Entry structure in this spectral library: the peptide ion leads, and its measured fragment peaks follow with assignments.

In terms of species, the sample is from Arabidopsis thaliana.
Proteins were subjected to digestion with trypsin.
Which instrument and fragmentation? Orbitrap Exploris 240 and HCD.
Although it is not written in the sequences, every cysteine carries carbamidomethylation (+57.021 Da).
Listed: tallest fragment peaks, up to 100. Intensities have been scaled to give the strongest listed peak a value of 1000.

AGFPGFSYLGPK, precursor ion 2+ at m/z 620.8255
```
[110.072] 70
[115.087] 16
[120.081] 1000 <imm F>
[127.087] 30
[129.067] 25 <b2>
[129.103] 135 <y1-H2O>
[130.066] 30
[130.087] 45 <y1-NH3>
[133.087] 31
[136.076] 158 <imm Y>
[141.103] 33
[143.119] 62
[147.114] 117 <y1>
[148.061] 25
[155.082] 108
[157.135] 26
[159.078] 21
[159.093] 63
[169.098] 16
[169.134] 57
[171.115] 46
[172.109] 19
[173.093] 18
[173.130] 23
[175.088] 45
[175.119] 96
[177.103] 21
[183.149] 57
[185.091] 52
[185.166] 21
[186.126] 20
[187.147] 17
[197.130] 39
[199.183] 39
[201.124] 49
[204.135] 53
[205.099] 19
[211.146] 35
[213.089] 60
[215.141] 21
[216.098] 20
[217.136] 30
[219.151] 28
[226.122] 16
[226.159] 16
[226.590] 55
[227.177] 15
[232.142] 21
[235.111] 20
[244.136] 22
[244.165] 82 <y2>
[245.131] 21
[251.103] 16
[268.165] 18 <internal-LGP>
[275.211] 29
[276.136] 18 <b3>
[288.205] 22
[301.188] 266 <y3>
[302.152] 33 <internal-GFP>
[308.165] 18
[311.177] 18
[326.172] 15
[327.179] 18
[347.171] 17
[383.198] 31
[384.194] 19
[414.277] 24 <y4>
[426.764] 22
[434.206] 23
[463.769] 49
[471.333] 45
[483.259] 107 <y9 2+>
[483.761] 269
[541.314] 26
[557.305] 17
[562.844] 17
[563.847] 22
[593.280] 15
[604.348] 28
[610.303] 20
[664.372] 42 <y6>
[674.399] 26
[744.435] 27
[745.440] 29
[746.437] 34
[811.451] 35
[812.439] 66
[829.491] 21
[833.485] 17
[858.525] 19
[868.459] 112 <y8>
[869.464] 173
[870.481] 47
[914.543] 29
[915.538] 72
[926.537] 29
[963.519] 19
[965.513] 72 <y9>
[966.512] 196
[1029.634] 24
```
Confidence: very high, 99%

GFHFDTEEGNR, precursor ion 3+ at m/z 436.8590
```
[110.072] 340 <imm H>
[112.087] 55 <imm R-NH3>
[113.071] 31
[115.086] 43
[116.071] 27
[120.081] 360 <imm F>
[124.040] 25
[129.103] 197
[129.114] 33 <imm R>
[130.050] 136
[136.076] 48
[141.066] 45
[143.118] 23
[147.114] 47
[158.093] 100 <y1-NH3>
[169.061] 33
[171.150] 27
[172.071] 29 <internal-GN>
[175.100] 40
[175.119] 1000 <y1>
[175.139] 21
[177.103] 84 <a2>
[177.122] 25
[185.166] 26
[199.181] 56
[203.104] 27 <internal-TE-CO>
[204.136] 26
[212.105] 27
[213.088] 46 <internal-TE-H2O>
[220.599] 138
[226.597] 84
[228.135] 27
[231.099] 29 <internal-TE>
[233.166] 75
[234.169] 90
[241.083] 88
[255.110] 54
[257.140] 29 <internal-FH-CO>
[261.161] 45
[262.164] 96
[272.137] 56 <y2-NH3>
[276.116] 44
[283.105] 37
[284.627] 23
[285.136] 114 <internal-FH>
[288.203] 26
[289.163] 73 <y2>
[305.162] 62
[306.165] 144
[311.146] 45
[312.132] 37
[323.190] 24
[324.147] 88 <b3-H2O>
[329.159] 73 <y3-NH3>
[330.644] 72
[339.157] 64
[342.158] 207 <b3>
[344.148] 67 <b6-H2O 2+>
[346.132] 27
[346.185] 731 <y3>
[353.155] 30 <b6 2+>
[385.673] 23
[386.158] 23
[386.657] 31
[387.269] 23
[394.676] 43
[400.163] 96 <internal-HFD>
[401.174] 29
[401.238] 64
[407.885] 36
[418.259] 22
[419.250] 134
[423.166] 31
[427.726] 24
[455.209] 23
[457.216] 193 <y4-H2O>
[458.209] 64
[461.228] 27 <a4>
[475.226] 750 <y4>
[483.201] 36
[489.226] 72 <b4>
[501.208] 23 <internal-HFDT>
[516.316] 23
[547.229] 45 <internal-FHFD>
[558.231] 44
[568.250] 87
[586.254] 133 <y5-H2O>
[604.258] 261 <b5>
[645.362] 50
[661.285] 30
[669.285] 29
[674.364] 33
[677.306] 53 <a6>
[687.288] 163 <b6-H2O>
[705.301] 160 <b6>
[715.284] 29
[759.412] 43
[799.318] 21
[816.336] 63 <b7-H2O>
[834.347] 62 <b7>
```
Confidence: very high, 99%